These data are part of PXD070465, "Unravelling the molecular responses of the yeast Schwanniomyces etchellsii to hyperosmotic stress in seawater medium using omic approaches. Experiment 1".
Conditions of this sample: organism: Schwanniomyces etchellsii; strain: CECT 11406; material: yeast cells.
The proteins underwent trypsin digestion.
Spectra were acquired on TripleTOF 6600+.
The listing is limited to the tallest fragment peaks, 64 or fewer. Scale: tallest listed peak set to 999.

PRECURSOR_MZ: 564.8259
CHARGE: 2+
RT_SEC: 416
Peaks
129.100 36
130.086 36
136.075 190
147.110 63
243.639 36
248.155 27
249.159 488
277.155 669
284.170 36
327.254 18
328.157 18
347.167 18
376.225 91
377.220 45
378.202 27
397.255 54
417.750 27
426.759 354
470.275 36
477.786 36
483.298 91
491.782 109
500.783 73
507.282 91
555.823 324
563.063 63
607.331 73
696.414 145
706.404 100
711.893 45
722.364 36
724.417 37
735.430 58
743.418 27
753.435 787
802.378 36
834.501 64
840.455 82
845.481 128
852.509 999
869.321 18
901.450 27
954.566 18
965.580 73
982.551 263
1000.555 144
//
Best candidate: YLVGGNKIHK [90%]
Modifications: none
Chemical formula: C52H85N15O13
Precursor error: -7.0 ppm
Bonds covered: 7 of 9
Neutral mass: 1127.637 Da
Order not fixed by the main ion series: G5-K7
Interpreted peaks: 147.110 y1, 284.170 y2, 397.255 y3, 696.414 y6, 753.435 y7, 377.220 y7 2+, 852.509 y8, 426.759 y8 2+, 965.580 y9, 483.298 y9 2+, 277.155 b2, 376.225 b3, 845.481 b8, 982.551 b9, 491.782 b9 2+, 130.086 y1-NH3, 249.159 a2, 555.823 precursor-H2O 2+, 136.075 imm. Y